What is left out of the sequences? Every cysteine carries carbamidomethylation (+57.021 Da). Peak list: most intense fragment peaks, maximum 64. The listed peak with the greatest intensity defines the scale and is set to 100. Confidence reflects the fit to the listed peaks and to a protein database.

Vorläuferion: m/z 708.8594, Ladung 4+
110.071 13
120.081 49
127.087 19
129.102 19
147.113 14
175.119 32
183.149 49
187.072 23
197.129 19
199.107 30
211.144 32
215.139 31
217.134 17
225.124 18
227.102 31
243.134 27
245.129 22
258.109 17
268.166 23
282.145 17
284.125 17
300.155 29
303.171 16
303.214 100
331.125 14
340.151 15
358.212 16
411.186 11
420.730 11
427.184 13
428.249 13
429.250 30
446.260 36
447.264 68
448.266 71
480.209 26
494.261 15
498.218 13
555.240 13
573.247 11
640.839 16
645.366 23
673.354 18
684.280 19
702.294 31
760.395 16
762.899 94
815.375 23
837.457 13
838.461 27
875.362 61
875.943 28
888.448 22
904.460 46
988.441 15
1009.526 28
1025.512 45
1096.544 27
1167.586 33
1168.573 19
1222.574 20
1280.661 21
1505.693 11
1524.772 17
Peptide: ELDSAGELPLGPEPFLAAHQDLNDKR
Certainty: 99%
Alternative assignments: -
Molecular formula: C124H194N34O42
Theoretical neutral mass: 2831.4090 Da
Precursor mass error: -0.2 ppm
Matched intensity: 70%
Backbone bonds with an ion: 15 of 25
Protein: Leucine-rich repeat-containing protein 37B (LRRC37B, Q96QE4)
Position in protein: 100-125
Organism: Homo sapiens
Order taken from the database: E1-L2, D3-G6, P9-L10, P12-E13, P14-F15, A18-H19, L22-D24
Fragment annotation:
175.119: y1+
303.214: y2+
645.366: y5+
760.395: y6+
888.448: y7+
1096.544: y9+
1167.586: y10+
1280.661: y11+
640.839: y11++
762.899: y13++
875.943: y15++
904.460: y16++
1009.526: y18++
673.354: y18+++
243.134: b2+
573.247: b6+
702.294: b7+
815.375: b8+
1025.512: b10+
225.124: b2-H2O+
340.151: b3-H2O+
427.184: b4-H2O+
498.218: b5-H2O+
555.240: b6-H2O+
684.280: b7-H2O+
215.139: a2+
183.149: int(LP-CO)
187.072: int(GE)
199.107: int(PE-CO)
211.144: int(LP)
217.134: int(PF-CO)
227.102: int(PE)
245.129: int(PF)
258.109: int(AGE)
268.166: int(PLG)
282.145: int(GEL-H2O)
284.125: int(GPE)
300.155: int(GEL)
331.125: int(DSAG)
358.212: int(PFL)
429.250: int(PFLA)
494.261: int(PLGPE)
110.071: H immonium
120.081: F immonium

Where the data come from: Organism(s): Homo sapiens. Sample details: clinical group: histologically normal; time: adult; material: testis; extract: basic reversed-phase peptide fractionation; method: basic reversed-phase fractionation, LTQ Orbitrap Elite; fraction: 10. The peptides come from proteins digested with trypsin. The spectra were recorded with HCD fragmentation.